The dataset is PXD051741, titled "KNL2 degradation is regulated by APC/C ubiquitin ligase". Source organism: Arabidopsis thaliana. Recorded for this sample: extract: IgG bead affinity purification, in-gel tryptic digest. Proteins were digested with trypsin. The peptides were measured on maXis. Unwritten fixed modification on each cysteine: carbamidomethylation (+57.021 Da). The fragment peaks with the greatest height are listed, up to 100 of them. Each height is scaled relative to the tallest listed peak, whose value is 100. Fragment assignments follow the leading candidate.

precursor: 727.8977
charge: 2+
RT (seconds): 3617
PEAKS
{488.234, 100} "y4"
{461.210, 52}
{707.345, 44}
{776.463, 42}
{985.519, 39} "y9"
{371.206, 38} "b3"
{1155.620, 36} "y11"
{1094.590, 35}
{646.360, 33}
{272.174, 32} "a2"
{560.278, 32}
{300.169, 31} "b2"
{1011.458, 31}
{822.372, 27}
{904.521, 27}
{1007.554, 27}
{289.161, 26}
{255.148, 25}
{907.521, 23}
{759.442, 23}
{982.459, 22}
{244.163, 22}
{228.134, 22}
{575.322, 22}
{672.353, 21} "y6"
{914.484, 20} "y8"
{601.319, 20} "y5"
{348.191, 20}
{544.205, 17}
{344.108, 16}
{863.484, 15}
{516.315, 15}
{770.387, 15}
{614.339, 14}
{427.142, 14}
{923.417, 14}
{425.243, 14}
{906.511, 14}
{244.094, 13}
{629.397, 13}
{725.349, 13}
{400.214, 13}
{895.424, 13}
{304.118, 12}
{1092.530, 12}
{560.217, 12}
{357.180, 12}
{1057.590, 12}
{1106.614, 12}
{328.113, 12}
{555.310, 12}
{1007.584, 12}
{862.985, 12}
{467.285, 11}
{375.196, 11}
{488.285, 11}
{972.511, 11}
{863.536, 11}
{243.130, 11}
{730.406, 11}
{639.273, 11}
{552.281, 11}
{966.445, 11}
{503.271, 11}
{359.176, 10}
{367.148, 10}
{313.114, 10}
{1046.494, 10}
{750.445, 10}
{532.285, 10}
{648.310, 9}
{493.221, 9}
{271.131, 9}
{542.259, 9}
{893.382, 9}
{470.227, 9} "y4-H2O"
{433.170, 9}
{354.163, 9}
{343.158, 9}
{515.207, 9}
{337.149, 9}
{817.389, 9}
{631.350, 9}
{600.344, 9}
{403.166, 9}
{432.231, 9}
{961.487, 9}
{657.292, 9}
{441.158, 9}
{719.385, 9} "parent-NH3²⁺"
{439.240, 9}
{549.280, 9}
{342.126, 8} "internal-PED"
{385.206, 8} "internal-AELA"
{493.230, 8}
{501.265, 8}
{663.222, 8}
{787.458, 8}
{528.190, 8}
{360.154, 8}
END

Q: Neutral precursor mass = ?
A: The neutral mass is 1453.781 Da, from (m/z − 1.00728) × 2.

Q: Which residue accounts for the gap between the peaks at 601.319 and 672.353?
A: Here the gap is 71.034, a match for alanine (A) with its residue mass of 71.037.

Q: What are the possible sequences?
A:
- WLAVAELALPEDK, probability 99%

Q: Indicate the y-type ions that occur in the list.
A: y4, y5, y6, y8, y9 and y11.